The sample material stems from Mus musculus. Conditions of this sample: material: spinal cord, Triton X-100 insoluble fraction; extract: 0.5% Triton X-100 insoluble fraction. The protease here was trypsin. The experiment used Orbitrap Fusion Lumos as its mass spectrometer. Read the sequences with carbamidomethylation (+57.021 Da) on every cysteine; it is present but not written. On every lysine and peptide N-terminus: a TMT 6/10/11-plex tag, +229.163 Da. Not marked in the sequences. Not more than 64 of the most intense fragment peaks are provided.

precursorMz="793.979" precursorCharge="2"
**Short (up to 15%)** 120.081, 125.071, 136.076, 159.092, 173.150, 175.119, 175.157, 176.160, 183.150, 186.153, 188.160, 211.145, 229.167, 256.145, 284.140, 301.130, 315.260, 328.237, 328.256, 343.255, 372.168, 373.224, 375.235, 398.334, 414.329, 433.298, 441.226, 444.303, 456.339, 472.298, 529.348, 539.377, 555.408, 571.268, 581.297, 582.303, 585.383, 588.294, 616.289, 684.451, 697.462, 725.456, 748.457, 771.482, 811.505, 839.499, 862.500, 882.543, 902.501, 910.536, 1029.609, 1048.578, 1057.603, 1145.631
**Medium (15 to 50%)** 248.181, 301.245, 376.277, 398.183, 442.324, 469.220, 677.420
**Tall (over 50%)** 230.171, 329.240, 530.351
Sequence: VLPWNAFPGK
Est. probability: 99%
Modifications: only the fixed ones | Calculated mass: 1585.9386 Da | Share of listed intensity explained: 80% | Bonds covered: 9 of 9 | Species: Mus musculus
Explained peaks:
mz,ion
230.171,intact tag
530.351,y3
329.240,b1
442.324,b2
301.245,a1
677.420,y4
398.183,int PWN
376.277,y1
469.220,int PWNA
284.140,int PW
839.499,b5
414.329,a2
1145.631,y8
748.457,y5
910.536,b6
256.145,int PW-CO
862.500,y6
120.081,imm. F
433.298,y2
159.092,imm. W
697.462,a4
725.456,b4
1057.603,b7
301.130,int WN
1048.578,y7
372.168,int WNA
616.289,int PWNAF
1029.609,a7
811.505,a5
539.377,b3
211.145,int LP
882.543,a6
183.150,int LP-CO